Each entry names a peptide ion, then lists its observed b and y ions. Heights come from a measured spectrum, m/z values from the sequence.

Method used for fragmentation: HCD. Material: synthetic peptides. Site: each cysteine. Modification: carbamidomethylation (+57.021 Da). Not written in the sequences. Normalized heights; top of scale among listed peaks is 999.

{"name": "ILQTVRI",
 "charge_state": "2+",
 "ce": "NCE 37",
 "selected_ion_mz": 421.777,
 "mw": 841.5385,
 "mz_array": [132.102, 227.175, 288.203, 387.271, 488.319, 616.378, 711.451, 729.462],
 "intensity_array": [30, 70, 110, 90, 380, 999, 20, 400],
 "ann": ["y1", "b2", "y2", "y3", "y4", "y5", "b6", "y6"]}

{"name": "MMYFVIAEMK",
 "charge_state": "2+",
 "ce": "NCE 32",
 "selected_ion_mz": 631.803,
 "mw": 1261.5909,
 "mz_array": [147.113, 263.088, 278.153, 407.196, 426.152, 478.233, 573.220, 591.317, 690.385, 837.454, 1000.517, 1131.558],
 "intensity_array": [100, 999, 350, 190, 300, 490, 40, 559, 589, 669, 859, 200],
 "ann": ["y1", "b2", "y2", "y3", "b3", "y4", "b4", "y5", "y6", "y7", "y8", "y9"]}

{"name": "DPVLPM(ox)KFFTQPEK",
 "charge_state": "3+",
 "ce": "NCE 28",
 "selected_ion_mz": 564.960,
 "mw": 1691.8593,
 "mz_array": [147.113, 213.087, 312.155, 373.208, 425.239, 472.749, 501.267, 512.777, 586.294, 602.314, 634.821, 669.328, 691.363, 740.897, 749.383, 789.423, 896.451, 1024.546, 1268.634],
 "intensity_array": [30, 120, 320, 130, 120, 10, 10, 10, 50, 70, 999, 10, 380, 170, 90, 20, 100, 40, 10],
 "ann": ["y1", "b2", "b3", "y3", "b4", "b8 2+", "y4", "y8 2+", "y9 2+", "y5", "y10 2+", "b6", "y11 2+", "y12 2+", "y6", "y13 2+", "y7", "y8", "y10"]}

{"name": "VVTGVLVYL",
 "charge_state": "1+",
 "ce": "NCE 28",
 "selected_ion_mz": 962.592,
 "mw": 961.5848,
 "mz_array": [199.144, 295.165, 300.192, 357.213, 394.234, 456.282, 507.318, 569.366, 668.434, 764.455, 831.497],
 "intensity_array": [30, 110, 30, 300, 20, 410, 20, 999, 310, 10, 60],
 "ann": ["b2", "y2", "b3", "b4", "y3", "b5", "y4", "b6", "b7", "y7", "b8"]}